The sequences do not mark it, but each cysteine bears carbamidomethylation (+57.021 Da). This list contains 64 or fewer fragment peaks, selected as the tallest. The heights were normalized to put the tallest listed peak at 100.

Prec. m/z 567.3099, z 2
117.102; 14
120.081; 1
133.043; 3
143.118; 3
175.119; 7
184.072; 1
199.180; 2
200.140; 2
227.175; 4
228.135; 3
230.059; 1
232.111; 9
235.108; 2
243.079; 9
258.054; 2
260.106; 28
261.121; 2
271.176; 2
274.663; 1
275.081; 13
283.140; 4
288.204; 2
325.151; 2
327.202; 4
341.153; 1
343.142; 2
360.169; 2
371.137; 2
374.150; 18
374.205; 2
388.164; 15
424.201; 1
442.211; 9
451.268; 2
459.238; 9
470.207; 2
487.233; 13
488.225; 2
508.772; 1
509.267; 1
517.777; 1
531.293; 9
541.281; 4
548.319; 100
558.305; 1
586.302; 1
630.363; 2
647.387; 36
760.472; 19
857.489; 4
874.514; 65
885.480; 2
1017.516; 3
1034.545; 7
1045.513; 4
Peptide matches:
1. VCNLVPYLR (confidence 99%)
Chemical formula: C51H84N14O13S | Backbone bonds with an ion: 8 of 8 | Observed mass: 1132.605 Da | Residues the ladder does not order: none
Peak identities:
117.102; 14 unknown
120.081; 1 unknown
133.043; 3 immonium C(cam)
143.118; 3 unknown
175.119; 7 y1
184.072; 1 unknown
199.180; 2 unknown
200.140; 2 internal-NL-CO
227.175; 4 unknown
228.135; 3 internal-NL
230.059; 1 unknown
232.111; 9 a2
235.108; 2 unknown
243.079; 9 unknown
258.054; 2 unknown
260.106; 28 b2
261.121; 2 unknown
271.176; 2 y2-NH3
274.663; 1 y4++
275.081; 13 internal-CN
283.140; 4 unknown
288.204; 2 y2
325.151; 2 unknown
327.202; 4 internal-NLV
341.153; 1 unknown
343.142; 2 unknown
360.169; 2 unknown
371.137; 2 unknown
374.150; 18 b3
374.205; 2 internal-PYL
388.164; 15 internal-CNL
424.201; 1 unknown
442.211; 9 unknown
451.268; 2 y3
459.238; 9 a4
470.207; 2 b4-NH3
487.233; 13 b4
488.225; 2 unknown
508.772; 1 unknown
509.267; 1 y8-NH3++
517.777; 1 y8++
531.293; 9 y4-NH3
541.281; 4 unknown
548.319; 100 y4
558.305; 1 prec-H2O++
586.302; 1 b5
630.363; 2 y5-NH3
647.387; 36 y5
760.472; 19 y6
857.489; 4 y7-NH3
874.514; 65 y7
885.480; 2 unknown
1017.516; 3 y8-NH3
1034.545; 7 y8
1045.513; 4 unknown

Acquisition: Conditions of this sample: run type: standard. The peptide ions were fragmented by HCD. The sample consists of synthetic peptides.